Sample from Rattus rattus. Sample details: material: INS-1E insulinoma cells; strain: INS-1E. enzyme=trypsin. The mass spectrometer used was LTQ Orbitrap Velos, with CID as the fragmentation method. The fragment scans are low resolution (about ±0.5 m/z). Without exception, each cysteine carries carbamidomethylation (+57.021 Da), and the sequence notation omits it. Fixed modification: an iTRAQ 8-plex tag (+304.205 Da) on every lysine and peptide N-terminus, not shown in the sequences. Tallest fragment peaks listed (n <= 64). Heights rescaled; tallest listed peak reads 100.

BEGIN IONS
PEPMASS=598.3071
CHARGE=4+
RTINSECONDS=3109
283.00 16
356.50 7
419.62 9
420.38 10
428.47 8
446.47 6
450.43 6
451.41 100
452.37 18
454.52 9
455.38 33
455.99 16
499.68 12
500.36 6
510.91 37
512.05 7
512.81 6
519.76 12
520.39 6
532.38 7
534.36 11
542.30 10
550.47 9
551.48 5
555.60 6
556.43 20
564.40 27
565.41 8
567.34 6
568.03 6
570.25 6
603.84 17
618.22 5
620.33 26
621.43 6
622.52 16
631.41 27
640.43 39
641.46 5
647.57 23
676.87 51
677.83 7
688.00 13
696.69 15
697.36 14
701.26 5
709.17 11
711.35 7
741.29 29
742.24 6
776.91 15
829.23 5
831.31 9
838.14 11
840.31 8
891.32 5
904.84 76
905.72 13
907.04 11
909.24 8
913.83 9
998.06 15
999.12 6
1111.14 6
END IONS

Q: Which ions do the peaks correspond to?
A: y_1 = 451.41 | y_2 = 564.40 | y_3 = 711.35 | y_3^2 = 356.50 | y_5^2 = 455.38 | y_6^2 = 519.76 | y_8^2 = 640.43 | y_9^2 = 697.36 | y_10^2 = 776.91 | b_1 = 420.38 | b_3 = 709.17 | b_7^2 = 620.33 | b_8^2 = 676.87 | b_9^2 = 741.29 | b_11^2 = 840.31 | b_12^2 = 913.83 | y_7-H2O^2 = 567.34 | b_12-H2O^2 = 904.84 | y_1+i = 452.37 | y_2+i = 565.41

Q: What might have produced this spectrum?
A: DCEECIQLEPTFIK
Reliability: 0.99

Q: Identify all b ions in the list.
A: b1, b3, b7, b8, b9, b11 and b12.